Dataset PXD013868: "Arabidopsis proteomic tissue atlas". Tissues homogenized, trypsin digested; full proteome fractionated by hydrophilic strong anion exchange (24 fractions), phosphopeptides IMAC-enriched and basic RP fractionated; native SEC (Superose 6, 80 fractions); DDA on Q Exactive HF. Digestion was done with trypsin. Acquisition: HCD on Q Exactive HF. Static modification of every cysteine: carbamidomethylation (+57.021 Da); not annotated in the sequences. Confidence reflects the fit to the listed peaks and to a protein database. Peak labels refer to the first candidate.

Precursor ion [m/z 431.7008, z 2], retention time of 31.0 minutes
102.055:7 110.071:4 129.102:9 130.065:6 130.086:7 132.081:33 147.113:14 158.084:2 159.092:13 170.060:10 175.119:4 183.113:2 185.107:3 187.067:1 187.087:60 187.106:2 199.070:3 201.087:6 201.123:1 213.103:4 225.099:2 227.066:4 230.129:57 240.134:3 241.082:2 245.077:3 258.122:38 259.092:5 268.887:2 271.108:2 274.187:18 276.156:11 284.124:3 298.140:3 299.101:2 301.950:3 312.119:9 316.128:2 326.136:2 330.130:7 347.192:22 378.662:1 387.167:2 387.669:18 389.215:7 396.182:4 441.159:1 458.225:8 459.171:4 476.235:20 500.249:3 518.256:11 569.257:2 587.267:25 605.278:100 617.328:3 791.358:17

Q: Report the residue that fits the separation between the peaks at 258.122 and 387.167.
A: The difference is 129.045, which corresponds to glutamate (E), residue mass 129.043.

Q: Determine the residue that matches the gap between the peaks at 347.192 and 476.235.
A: gap=129.043; residue=glutamate (E); residue mass=129.043

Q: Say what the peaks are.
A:
147.113	y1
276.156	y2
347.192	y3
476.235	y4
605.278	y5
791.358	y6
396.182	y6^2
258.122	b2
387.167	b3
129.102	y1-18
130.086	y1-17
458.225	y4-18
587.267	y5-18
387.669	y6-17^2
230.129	a2
201.087	int EA
241.082	int EE-18
259.092	int EE
312.119	int EEA-18
316.128	int WE
330.130	int EEA
459.171	int EEAE
102.055	immonium E
159.092	immonium W

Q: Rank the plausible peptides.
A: {"AWEEAEK": "99%"}